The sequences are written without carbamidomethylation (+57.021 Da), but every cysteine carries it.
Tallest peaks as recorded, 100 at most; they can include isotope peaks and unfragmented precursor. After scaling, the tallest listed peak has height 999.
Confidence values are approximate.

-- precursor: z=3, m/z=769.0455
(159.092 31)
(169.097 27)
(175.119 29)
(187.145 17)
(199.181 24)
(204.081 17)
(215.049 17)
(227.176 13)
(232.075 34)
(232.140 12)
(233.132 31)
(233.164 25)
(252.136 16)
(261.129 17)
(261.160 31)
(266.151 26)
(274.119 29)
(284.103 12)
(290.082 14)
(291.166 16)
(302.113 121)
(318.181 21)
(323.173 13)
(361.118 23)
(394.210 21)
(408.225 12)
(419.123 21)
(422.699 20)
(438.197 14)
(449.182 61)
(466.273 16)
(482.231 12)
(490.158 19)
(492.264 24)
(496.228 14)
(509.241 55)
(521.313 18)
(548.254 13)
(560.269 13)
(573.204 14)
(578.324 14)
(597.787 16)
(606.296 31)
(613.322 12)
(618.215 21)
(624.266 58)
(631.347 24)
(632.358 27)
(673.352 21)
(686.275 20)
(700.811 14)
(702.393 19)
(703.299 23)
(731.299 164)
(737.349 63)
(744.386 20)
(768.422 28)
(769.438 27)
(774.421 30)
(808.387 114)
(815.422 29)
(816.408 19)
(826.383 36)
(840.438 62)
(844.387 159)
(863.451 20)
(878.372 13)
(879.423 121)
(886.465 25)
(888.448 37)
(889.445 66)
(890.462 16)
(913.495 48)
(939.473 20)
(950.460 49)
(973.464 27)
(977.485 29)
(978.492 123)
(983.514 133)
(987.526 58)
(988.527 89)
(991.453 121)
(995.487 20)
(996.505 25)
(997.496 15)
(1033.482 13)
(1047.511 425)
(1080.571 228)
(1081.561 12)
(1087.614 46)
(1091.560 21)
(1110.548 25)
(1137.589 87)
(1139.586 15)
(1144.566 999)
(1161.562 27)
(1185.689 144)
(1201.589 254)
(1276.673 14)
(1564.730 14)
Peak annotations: 291.17 is y3 +GSK | 438.20 is y4 +M[+15.9949] | 509.24 is y5 +A | 624.27 is y6 +D | 737.35 is y7 +I | 808.39 is y8 +A | 879.42 is y9 +A | 950.46 is y10 +A | 1047.51 is y11 +P | 1144.57 is y12 +P | 1201.59 is y13 +G | 232.08 is b2 +AC | 361.12 is b3 +E | 490.16 is b4 +E | 618.22 is b6 +AG | 731.30 is b7 +L | 844.39 is b8 +L | 991.45 is b9 +F | 1161.56 is b11 +LG | 560.27 is y6-CH4SO | 673.35 is y7-CH4SO | 744.39 is y8-CH4SO | 815.42 is y9-CH4SO | 886.47 is y10-CH4SO | 983.51 is y11-CH4SO | 1080.57 is y12-CH4SO | 1137.59 is y13-CH4SO | 826.38 is b8-H2O | 204.08 is a2 | 169.10 is int PA | 199.18 is int LL-CO | 227.18 is int LL | 233.16 is int LF-CO | 252.14 is int GPP | 261.16 is int LF | 266.15 is int PPA | 290.08 is int CE | 318.18 is int FLG | 323.17 is int GPPA | 408.23 is int PPAAA | 419.12 is int CEE
Potential peptides:
- ACEEAGLLFLGPPAAAIDAM[+15.9949]GSK | high
Mass error: +0.7 ppm
Intensity explained: 67%
Bond coverage: 18 of 22
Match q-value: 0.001
Neutral mass: 2304.115 Da
Residues whose order the peaks leave open: A1-C2, A5-G6, G21-K23

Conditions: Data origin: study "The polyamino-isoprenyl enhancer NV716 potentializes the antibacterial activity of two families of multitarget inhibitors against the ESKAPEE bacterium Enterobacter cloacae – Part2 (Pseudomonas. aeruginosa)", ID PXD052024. The sample was taken from Pseudomonas aeruginosa BWHPSA046. Digestion was done with trypsin. The instrument used was Q Exactive Plus. Peaks come from MaxQuant's processed lists, in which most multiply charged fragments are given as 1+.